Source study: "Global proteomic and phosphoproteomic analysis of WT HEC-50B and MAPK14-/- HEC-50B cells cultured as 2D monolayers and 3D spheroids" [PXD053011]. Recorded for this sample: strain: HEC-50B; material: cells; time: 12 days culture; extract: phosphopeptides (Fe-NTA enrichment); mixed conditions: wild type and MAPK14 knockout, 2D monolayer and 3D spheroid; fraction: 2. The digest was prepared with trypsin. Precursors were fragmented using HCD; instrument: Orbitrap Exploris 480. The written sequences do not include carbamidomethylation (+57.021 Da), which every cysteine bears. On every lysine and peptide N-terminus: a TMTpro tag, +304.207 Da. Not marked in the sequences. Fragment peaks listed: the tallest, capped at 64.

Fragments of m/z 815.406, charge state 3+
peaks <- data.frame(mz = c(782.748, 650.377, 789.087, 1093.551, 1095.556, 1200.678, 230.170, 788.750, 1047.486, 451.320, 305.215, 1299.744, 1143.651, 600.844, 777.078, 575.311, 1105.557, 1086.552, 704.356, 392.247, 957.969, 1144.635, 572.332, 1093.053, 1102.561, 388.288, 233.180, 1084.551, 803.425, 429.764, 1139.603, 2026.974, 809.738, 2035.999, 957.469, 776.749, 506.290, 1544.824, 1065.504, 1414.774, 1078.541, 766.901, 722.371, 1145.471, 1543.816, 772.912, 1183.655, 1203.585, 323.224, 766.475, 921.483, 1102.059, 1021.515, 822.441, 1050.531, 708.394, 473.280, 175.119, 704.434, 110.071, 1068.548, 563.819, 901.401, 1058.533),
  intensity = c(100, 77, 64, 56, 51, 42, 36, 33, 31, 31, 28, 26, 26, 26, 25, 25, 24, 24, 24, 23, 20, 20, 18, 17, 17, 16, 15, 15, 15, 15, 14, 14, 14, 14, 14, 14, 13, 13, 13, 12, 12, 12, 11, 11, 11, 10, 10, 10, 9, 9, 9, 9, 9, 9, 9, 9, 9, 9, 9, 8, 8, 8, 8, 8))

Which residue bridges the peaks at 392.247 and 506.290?
The spacing comes out at 114.043. That corresponds to asparagine (N), residue mass 114.043.

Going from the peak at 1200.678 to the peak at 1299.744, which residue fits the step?
The separation is 99.066, consistent with valine (V) at residue mass 99.068.

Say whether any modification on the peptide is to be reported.
Yes, specifically phosphorylation on S3.

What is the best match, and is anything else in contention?
- SNS[Phospho]EVEDVGPTSHNRK [99%]

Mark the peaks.
y1: 451.320
y4^2: 429.764
y5^2: 473.280
y7: 1143.651
y7^2: 572.332
y8: 1200.678
y8^2: 600.844
y9: 1299.744
y9^2: 650.377
y10: 1414.774
y11: 1543.816
b1: 392.247
b2: 506.290
b5: 901.401
b7: 1145.471
y3-NH3: 704.434
y7-NH3^2: 563.819
y8-NH3: 1183.655
b3-H3PO4: 575.311
b4-H3PO4: 704.356
b5-H3PO4: 803.425
b7-H3PO4: 1047.486
b9-H3PO4: 1203.585
p-H3PO4^3: 782.748
p-NH3^3: 809.738
imm(H): 110.071
whole tag: 305.215
y11+i: 1544.824